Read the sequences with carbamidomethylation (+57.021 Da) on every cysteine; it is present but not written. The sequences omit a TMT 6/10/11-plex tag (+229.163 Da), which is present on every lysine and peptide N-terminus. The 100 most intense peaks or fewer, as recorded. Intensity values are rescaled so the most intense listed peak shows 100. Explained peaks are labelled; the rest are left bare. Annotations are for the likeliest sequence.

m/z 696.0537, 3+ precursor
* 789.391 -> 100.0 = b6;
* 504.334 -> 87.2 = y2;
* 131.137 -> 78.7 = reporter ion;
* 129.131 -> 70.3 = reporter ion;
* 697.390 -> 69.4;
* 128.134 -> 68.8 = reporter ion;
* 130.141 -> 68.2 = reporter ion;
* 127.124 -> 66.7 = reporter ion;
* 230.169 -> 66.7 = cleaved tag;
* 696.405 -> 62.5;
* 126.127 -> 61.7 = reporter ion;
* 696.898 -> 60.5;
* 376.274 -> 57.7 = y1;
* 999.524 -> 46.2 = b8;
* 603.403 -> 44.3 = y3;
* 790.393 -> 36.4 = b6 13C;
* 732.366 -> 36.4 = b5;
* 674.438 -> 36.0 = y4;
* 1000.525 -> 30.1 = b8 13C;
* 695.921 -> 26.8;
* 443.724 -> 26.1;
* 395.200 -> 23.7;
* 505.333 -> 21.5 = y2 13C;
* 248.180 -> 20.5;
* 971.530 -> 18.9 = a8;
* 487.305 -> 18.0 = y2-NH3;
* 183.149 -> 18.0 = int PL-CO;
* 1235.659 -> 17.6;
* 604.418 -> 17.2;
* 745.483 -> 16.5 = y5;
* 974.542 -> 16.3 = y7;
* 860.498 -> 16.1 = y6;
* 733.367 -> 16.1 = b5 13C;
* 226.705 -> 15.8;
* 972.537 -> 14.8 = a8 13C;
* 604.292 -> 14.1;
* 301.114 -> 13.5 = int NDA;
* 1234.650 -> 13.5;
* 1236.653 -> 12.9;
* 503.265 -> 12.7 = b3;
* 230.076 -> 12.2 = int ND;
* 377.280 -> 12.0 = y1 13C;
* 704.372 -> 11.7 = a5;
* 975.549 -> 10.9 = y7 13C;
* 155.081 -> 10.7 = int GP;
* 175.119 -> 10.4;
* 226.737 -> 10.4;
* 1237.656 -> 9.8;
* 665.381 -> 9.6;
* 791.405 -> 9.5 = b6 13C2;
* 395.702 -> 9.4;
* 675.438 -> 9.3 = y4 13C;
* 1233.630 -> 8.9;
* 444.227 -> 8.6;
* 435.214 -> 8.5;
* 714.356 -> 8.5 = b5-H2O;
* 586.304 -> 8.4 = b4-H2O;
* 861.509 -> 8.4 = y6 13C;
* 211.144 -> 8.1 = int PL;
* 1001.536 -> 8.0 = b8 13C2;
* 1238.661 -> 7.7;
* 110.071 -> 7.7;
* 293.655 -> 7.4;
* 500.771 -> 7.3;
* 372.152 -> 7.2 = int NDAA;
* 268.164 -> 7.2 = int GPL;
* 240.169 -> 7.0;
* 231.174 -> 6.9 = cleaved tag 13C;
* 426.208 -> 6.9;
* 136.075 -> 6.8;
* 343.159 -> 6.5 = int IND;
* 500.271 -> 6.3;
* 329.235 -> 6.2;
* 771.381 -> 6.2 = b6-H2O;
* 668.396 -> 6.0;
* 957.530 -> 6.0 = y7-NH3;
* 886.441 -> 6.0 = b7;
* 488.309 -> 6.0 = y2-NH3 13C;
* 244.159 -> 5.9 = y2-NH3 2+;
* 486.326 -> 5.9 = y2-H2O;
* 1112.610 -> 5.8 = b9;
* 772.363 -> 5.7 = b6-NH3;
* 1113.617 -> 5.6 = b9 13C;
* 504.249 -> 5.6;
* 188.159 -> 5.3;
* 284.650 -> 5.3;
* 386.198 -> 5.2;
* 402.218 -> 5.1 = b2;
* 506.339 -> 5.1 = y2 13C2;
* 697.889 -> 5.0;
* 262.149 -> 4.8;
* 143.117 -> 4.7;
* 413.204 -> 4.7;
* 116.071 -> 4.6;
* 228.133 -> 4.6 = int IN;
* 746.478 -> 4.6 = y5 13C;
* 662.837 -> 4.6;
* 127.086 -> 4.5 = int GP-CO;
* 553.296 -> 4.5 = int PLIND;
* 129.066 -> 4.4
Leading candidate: DGTTQGPLINDAAVQK (very strong)
Bonds covered: 13 of 15
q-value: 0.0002
Precursor neutral mass: 2085.139 Da
Order taken from the database: D1-G2, T4-Q5

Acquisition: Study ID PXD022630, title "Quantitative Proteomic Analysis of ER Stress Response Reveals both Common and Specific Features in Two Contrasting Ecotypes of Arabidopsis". Organism(s): Arabidopsis thaliana. Sample conditions: material: whole seedlings. Digestion protease: trypsin. For these measurements the instrument was Q Exactive and fragmentation was done by HCD.